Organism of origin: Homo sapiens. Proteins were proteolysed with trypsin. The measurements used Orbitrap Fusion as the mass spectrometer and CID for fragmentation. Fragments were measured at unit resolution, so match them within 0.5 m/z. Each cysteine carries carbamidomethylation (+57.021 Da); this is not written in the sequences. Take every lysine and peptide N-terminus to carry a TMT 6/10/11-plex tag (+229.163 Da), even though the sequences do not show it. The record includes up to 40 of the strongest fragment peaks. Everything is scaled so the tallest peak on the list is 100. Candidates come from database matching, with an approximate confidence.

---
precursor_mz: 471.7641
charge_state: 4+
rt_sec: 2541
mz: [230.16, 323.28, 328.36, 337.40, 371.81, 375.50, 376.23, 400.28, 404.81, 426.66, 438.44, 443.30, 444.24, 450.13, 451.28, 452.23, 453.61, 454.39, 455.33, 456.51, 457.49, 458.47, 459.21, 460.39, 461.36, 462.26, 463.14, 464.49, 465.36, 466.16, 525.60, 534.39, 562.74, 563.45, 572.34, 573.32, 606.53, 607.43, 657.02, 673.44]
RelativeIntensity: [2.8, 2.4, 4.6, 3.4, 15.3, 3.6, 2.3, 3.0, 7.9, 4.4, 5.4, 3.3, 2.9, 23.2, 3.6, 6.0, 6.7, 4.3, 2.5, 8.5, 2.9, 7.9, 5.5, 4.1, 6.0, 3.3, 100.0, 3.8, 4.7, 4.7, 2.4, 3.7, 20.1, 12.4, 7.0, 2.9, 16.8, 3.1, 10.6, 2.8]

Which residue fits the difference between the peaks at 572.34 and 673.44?
The separation is 101.10, consistent with threonine (T) at residue mass 101.05.

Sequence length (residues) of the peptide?
The peptide has 13 residues.

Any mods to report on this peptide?
No, none to report.

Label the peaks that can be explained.
534.39 [y7²⁺], 562.74 [y8²⁺ +G], 606.53 [y9²⁺ +S], 657.02 [y10²⁺ +T], 572.34 [b3 +LTQ], 673.44 [b4 +T], 573.32 [b3 M+1]

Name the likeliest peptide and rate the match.
LTQTSGQSTHTHK (98%)

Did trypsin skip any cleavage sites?
No missed sites.

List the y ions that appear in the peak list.
y7, y8, y9 and y10.

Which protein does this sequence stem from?
Proliferation marker protein Ki-67 (MKI67, P46013), residues 2622 to 2634.